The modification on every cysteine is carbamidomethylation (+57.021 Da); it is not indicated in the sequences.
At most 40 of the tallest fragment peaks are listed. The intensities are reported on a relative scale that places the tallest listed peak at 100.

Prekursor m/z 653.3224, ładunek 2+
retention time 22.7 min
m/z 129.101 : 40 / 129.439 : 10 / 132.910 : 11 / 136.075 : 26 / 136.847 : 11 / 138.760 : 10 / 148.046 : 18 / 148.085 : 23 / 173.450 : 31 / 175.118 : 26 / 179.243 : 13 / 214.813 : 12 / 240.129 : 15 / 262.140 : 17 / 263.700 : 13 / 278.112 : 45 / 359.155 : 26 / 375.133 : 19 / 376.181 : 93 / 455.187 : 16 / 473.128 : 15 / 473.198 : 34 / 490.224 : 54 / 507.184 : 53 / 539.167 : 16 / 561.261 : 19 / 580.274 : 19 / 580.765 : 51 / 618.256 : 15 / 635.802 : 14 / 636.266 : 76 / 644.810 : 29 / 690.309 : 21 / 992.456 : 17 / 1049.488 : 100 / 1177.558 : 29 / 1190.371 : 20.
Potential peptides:
1) KQGSSKEEQER (confidence 99%)
PTMs: none
Elemental formula: C51H88N18O22
Calculated mass: 1304.6321 Da
Precursor mass error: -1.4 ppm
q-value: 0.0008
Source protein: Nucleolar protein 14 (NOP14, P78316)
Species: Homo sapiens
Neutral mass: 1304.630 Da
Residues the ladder does not order: S4-K6, E8-E10
Peak assignments: 175.118 -> y1 | 561.261 -> y4 | 690.309 -> y5 | 992.456 -> y8 | 1049.488 -> y9 | 1177.558 -> y10 | 580.274 -> y10-H2O 2+ | 580.765 -> y10-NH3 2+ | 644.810 -> prec-NH3 2+

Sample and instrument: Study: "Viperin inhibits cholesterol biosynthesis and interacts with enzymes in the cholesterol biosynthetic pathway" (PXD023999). Organism of origin: Homo sapiens. Sample conditions: strain: HEK293T; material: cells; genotype: 3x-FLAG empty vector; treatment: anti-FLAG pull-down; extract: anti-FLAG immunoprecipitation. The digesting enzyme was trypsin. Spectra were acquired by HCD fragmentation; the instrument was Orbitrap Fusion.